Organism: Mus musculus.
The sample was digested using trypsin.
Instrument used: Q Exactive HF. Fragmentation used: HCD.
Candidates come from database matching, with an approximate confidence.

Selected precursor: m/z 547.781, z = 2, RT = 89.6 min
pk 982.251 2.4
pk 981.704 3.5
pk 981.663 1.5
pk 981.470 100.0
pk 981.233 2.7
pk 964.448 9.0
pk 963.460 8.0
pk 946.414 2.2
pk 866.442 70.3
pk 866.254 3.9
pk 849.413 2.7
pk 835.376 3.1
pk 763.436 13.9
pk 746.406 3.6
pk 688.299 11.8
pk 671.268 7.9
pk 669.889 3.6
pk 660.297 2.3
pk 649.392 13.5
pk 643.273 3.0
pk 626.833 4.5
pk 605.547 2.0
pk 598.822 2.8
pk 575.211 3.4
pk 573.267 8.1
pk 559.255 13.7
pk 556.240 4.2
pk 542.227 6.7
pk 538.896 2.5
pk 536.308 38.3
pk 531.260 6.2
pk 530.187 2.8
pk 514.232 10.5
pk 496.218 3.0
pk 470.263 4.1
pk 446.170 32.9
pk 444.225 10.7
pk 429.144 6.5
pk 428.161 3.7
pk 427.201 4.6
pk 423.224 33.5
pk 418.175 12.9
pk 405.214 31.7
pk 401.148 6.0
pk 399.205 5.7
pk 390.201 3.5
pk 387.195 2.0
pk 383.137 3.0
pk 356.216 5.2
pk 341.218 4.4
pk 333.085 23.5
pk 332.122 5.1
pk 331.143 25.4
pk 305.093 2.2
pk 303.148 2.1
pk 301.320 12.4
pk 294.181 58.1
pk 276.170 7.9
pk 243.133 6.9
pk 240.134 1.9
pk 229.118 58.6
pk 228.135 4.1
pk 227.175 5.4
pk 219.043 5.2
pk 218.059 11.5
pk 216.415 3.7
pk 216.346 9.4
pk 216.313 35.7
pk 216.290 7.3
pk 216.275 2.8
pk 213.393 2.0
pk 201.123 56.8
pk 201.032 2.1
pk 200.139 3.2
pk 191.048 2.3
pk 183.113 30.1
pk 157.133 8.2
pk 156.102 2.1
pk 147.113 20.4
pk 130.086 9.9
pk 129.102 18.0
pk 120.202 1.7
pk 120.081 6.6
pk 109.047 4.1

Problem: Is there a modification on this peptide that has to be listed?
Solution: Modifications to report: none.

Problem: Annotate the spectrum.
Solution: 120.081 = imm. F; 129.102 = y1-H2O; 130.086 = y1-NH3; 147.113 = y1; 191.048 = internal DC-CO; 200.139 = internal NL-CO; 201.123 = a2; 218.059 = internal CN; 219.043 = internal DC; 227.175 = internal LL; 228.135 = internal NL; 229.118 = b2; 243.133 = internal LE; 276.170 = y2-H2O; 294.181 = y2; 331.143 = internal CNL; 333.085 = internal DCN; 341.218 = internal NLL; 356.216 = internal LLE; 390.201 = internal LEF; 405.214 = y3-H2O; 418.175 = a4; 423.224 = y3; 428.161 = b4-H2O; 429.144 = b4-NH3; 444.225 = internal CNLL; 446.170 = b4; 470.263 = internal NLLE; 531.260 = a5; 536.308 = y4; 542.227 = b5-NH3; 559.255 = b5; 649.392 = y5; 746.406 = y6-NH3; 763.436 = y6; 849.413 = y7-NH3; 866.442 = y7; 963.460 = y8-H2O; 964.448 = y8-NH3; 981.470 = y8

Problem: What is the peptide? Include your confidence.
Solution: IDCNLLEFK
Reliability: high
Other possibilities: none

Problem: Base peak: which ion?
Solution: The peak at m/z 981.470 is the ion y8, which here means the last 8 residues (DCNLLEFK), charge 1+.